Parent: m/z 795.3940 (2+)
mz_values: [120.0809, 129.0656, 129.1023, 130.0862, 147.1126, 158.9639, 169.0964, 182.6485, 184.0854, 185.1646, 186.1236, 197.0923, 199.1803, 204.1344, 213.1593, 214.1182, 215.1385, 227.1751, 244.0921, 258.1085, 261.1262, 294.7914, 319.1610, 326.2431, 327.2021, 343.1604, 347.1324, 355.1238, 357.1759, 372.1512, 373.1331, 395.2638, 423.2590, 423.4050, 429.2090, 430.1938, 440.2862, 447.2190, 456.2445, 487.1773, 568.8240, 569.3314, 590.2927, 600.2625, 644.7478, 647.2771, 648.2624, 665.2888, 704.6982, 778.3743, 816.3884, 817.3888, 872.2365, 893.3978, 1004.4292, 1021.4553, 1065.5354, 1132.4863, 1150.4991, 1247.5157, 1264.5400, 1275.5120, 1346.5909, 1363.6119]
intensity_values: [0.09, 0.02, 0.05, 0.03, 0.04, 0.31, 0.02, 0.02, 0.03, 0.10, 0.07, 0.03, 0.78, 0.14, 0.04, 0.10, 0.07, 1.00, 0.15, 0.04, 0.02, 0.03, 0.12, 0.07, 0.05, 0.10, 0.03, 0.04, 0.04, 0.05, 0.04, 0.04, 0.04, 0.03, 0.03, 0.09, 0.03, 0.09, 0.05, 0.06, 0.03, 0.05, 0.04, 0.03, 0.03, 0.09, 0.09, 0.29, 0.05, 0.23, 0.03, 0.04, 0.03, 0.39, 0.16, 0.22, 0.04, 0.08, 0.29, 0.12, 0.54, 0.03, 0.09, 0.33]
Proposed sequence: ILVNEQDLW(diox)QDGK
How sure: good, 90%
Mods: dioxidation on W9
Molecular formula: C69H108N18O25
Calculated monoisotopic mass: 1588.7733 Da
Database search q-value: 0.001
Protein match: ABC uptake transporter, substrate-binding protein (NVIE_028050, A0A060HUG7)
Taxon: Nitrososphaera viennensis
Precursor neutral mass: 1588.773 Da
Fragment matches:
* 129.1023 = y1-H2O
* 130.0862 = y1-NH3
* 147.1126 = y1
* 185.1646 = internal LV-CO
* 186.1236 = y2-H2O
* 199.1803 = a2
* 204.1344 = y2
* 213.1593 = internal LV
* 214.1182 = internal VN
* 227.1751 = b2
* 244.0921 = internal NE
* 258.1085 = internal EQ
* 319.1610 = y3
* 326.2431 = b3
* 327.2021 = internal LVN
* 343.1604 = internal VNE
* 347.1324 = internal W(diox)Q
* 355.1238 = internal EQD-H2O
* 357.1759 = internal QDL
* 372.1512 = internal NEQ
* 373.1331 = internal EQD
* 423.2590 = b4-NH3
* 429.2090 = y4-H2O
* 430.1938 = y4-NH3
* 440.2862 = b4
* 447.2190 = y4
* 456.2445 = internal LVNE
* 487.1773 = internal NEQD
* 569.3314 = b5
* 647.2771 = y5-H2O
* 648.2624 = y5-NH3
* 665.2888 = y5
* 778.3743 = y6
* 893.3978 = y7
* 1004.4292 = y8-NH3
* 1021.4553 = y8
* 1132.4863 = y9-H2O
* 1150.4991 = y9
* 1247.5157 = y10-NH3
* 1264.5400 = y10
* 1346.5909 = y11-NH3
* 1363.6119 = y11

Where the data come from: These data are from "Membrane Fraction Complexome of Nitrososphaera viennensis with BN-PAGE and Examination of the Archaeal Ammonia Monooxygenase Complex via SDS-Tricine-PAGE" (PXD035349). Biological source: Nitrososphaera viennensis EN76. Sample conditions: strain: EN76; material: membrane fraction; medium: freshwater medium with ammonium chloride and pyruvate; setting: continuous bioreactor culture; extract: n-dodecyl-beta-D-maltoside solubilised membrane proteins, gel bands. Enzymatic digestion was performed using trypsin. Tandem mass spectra were obtained on Q Exactive HF. Fragments with a clear isotope pattern were recalculated as singly charged ions.